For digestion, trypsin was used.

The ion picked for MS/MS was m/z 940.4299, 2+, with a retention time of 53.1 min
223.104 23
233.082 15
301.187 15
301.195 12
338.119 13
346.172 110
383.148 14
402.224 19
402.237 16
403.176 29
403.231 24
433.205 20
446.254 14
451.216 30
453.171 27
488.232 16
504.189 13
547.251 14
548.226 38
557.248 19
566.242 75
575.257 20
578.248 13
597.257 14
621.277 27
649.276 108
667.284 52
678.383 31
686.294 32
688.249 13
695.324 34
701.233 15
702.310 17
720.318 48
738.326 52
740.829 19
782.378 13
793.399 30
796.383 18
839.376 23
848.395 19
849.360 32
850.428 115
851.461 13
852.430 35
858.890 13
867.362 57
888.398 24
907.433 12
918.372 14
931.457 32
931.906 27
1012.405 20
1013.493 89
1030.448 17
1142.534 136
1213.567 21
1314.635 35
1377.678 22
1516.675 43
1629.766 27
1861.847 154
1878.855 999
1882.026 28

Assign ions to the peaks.
| m/z | ion |
|---|---|
| 223.104 | a2 |
| 301.187 | y3 |
| 346.172 | b3-H2O |
| 402.237 | y4 |
| 433.205 | b4-H2O |
| 451.216 | b4 |
| 548.226 | b5-H2O |
| 566.242 | b5 |
| 649.276 | b6-H2O |
| 667.284 | b6 |
| 678.383 | y6 |
| 720.318 | b7-H2O |
| 738.326 | b7 |
| 793.399 | y7 |
| 839.376 | a8 |
| 849.360 | b8-H2O |
| 850.428 | y8 |
| 858.890 | y16++ |
| 867.362 | b8 |
| 931.906 | parent-NH3++ |
| 1013.493 | y9 |
| 1030.448 | b9 |
| 1142.534 | y10 |
| 1213.567 | y11 |
| 1314.635 | y12 |
| 1516.675 | y14 |
| 1629.766 | y15 |

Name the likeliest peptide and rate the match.
YSISN(+0.98)TAEYGDYITGPK (almost certain, 99%)

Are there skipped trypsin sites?
No missed sites.

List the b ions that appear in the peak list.
b4, b5, b6, b7, b8 and b9.

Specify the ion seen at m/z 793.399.
m/z 793.399, ion y7, the last 7 residues (DYITGPK), charge 1+.